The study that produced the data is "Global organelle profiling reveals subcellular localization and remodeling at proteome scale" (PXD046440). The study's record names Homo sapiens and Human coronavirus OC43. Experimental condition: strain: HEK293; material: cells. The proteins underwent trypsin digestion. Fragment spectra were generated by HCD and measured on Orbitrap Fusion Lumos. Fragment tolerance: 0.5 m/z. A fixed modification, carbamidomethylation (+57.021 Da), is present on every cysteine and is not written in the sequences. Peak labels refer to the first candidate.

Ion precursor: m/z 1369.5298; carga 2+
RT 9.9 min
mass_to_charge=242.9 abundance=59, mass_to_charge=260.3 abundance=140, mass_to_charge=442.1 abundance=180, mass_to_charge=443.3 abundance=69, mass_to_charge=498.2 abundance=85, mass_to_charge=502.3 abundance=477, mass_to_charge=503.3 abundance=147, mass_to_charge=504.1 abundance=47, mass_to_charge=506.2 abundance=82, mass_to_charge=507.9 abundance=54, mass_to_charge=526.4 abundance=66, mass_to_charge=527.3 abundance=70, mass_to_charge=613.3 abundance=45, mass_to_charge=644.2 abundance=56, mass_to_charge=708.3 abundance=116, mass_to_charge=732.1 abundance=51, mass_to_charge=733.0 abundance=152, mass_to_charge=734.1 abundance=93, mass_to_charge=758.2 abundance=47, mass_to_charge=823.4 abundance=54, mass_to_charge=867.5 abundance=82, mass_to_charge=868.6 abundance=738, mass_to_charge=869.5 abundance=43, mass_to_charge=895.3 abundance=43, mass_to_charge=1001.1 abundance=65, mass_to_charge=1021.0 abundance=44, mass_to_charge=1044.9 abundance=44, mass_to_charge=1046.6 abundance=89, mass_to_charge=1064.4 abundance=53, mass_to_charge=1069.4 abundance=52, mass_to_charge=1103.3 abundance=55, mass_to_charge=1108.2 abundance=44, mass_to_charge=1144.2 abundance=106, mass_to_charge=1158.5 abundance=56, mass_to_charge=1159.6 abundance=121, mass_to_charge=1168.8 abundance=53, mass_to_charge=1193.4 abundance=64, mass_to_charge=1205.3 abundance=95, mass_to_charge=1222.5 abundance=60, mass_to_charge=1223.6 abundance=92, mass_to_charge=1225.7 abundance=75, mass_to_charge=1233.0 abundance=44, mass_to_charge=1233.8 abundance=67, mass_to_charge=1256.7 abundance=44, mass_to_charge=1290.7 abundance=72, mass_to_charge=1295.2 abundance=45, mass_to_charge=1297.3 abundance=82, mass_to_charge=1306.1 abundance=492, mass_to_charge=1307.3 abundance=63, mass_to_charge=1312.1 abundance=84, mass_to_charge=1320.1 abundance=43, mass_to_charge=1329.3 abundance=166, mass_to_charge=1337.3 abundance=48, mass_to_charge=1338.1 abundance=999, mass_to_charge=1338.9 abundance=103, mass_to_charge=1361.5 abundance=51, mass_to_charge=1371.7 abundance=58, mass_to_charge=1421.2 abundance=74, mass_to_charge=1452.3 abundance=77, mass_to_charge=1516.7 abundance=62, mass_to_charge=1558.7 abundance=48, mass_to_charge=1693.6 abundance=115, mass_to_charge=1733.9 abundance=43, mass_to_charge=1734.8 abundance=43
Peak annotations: 708.3: y6 | 1046.6: b11 or y10-H2O | 498.2: a5 | 506.2: y4 | 526.4: b5 | 1516.7: b15 | 1222.5: y12 | 823.4: y7 | 1064.4: y10 | 613.3: b6
Best match: SSDVHSSGSSDAHM[+15.9949]DASGPSDSDM[+15.9949]PSR
Certainty: strong, 90%
PTMs: oxidation on M14 and oxidation on M24 | Elemental formula: C103H160N34O50S2 | Theoretical neutral mass: 2737.0464 Da | Explained intensity: 10% | Bonds covered: 7 of 26 | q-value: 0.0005 | From protein: U2 snRNP-associated SURP motif-containing protein (U2SURP, O15042) | Observed mass: 2737.045 Da | Stretches of unproven order: S1-H5, S7-D15, A16-S17, G18-S20, S22-D23, M24-R27